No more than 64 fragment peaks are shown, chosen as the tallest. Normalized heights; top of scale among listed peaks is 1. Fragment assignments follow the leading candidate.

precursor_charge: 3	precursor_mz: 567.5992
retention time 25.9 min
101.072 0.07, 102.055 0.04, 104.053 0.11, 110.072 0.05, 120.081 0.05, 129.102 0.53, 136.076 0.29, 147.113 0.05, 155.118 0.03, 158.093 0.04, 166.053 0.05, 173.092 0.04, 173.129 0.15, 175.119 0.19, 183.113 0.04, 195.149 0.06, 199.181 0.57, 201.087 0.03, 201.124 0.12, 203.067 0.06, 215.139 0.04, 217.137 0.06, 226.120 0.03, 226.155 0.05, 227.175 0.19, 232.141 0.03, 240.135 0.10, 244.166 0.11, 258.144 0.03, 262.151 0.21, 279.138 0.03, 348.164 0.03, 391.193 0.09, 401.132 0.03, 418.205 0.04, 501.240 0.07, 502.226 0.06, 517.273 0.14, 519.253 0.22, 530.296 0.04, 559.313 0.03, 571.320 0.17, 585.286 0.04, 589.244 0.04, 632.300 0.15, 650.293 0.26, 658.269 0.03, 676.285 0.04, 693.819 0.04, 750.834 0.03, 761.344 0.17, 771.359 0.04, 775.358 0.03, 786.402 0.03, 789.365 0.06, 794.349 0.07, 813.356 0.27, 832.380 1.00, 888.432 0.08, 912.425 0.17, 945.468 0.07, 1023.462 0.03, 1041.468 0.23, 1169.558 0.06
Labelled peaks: 175.119 is y1 | 262.151 is y2 | 391.193 is y3 | 519.253 is y4 | 650.293 is y5 | 813.356 is y6 | 912.425 is y7 | 1041.468 is y8 | 1169.558 is y9 | 585.286 is y9^2 | 750.834 is y12^2 | 794.349 is y13^2 | 201.124 is b2 | 789.365 is b7 | 888.432 is b8 | 158.093 is y1-NH3 | 501.240 is y4-H2O | 502.226 is y4-NH3 | 1023.462 is y8-H2O | 183.113 is b2-H2O | 771.359 is b7-H2O | 173.129 is a2 | 203.067 is internal-SD | 240.135 is internal-EK-H2O | 258.144 is internal-EK | 101.072 is imm. Q | 102.055 is imm. E | 104.053 is imm. M | 136.076 is imm. Y
Peptide matches:
1. LSDSEKEVYMQESR	very high
PTMs: none | Chemical formula: C70H113N19O28S | Share of listed intensity explained: 44% | Backbone bonds with an ion: 11 of 13 | Neutral mass: 1699.776 Da

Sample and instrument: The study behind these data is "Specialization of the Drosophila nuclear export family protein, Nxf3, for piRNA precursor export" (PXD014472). The sample was obtained from Drosophila melanogaster. Ovaries from about 100 w1118 flies lysed in RIPA buffer, Nxf3 immunoprecipitated with an antibody on protein A/G magnetic beads, trypsin-digested on beads, analysed on a Q Exactive HF and searched with SequestHT in Proteome Discoverer 2.2. Sample conditions: strain: w1118; material: ovary; genotype: wild type (control); time: 3-5 days old; treatment: Nxf3 immunoprecipitation; extract: anti-Nxf3 immunoprecipitate, on-bead trypsin digest. Digestion protease: trypsin. Instrument = Q Exactive HF; fragmentation = HCD.